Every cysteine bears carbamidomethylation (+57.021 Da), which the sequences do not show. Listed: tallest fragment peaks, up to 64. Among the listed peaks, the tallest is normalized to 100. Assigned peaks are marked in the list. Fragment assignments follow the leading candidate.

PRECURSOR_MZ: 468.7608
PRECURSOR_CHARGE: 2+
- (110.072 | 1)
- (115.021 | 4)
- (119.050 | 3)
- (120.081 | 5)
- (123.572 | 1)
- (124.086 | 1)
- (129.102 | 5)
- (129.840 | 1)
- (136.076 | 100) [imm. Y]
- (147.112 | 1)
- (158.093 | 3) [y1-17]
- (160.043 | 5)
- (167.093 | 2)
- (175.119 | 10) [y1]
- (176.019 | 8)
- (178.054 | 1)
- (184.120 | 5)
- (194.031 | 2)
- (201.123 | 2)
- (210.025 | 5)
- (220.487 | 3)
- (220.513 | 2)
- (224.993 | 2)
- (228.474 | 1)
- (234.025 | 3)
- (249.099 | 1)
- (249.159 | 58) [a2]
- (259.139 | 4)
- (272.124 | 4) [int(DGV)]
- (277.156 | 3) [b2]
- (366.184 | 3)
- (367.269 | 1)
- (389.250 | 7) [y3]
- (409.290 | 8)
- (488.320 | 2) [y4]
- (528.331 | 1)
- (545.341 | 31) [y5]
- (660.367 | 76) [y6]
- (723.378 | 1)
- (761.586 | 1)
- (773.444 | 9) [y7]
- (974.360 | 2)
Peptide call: YIDGVLTR (near certain)
PTMs: none
Elemental formula: C42H69N11O13
Monoisotopic mass: 935.5076 Da
Precursor error: -0.6 ppm
Bonds covered: 6 of 7
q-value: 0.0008
Measured neutral mass: 935.507 Da
Stretches of unproven order: L6-T7

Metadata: Proteins were subjected to digestion with trypsin. Spectrometer: Orbitrap Fusion. Where isotope peaks gave a fragment's charge, it was converted to its singly charged m/z.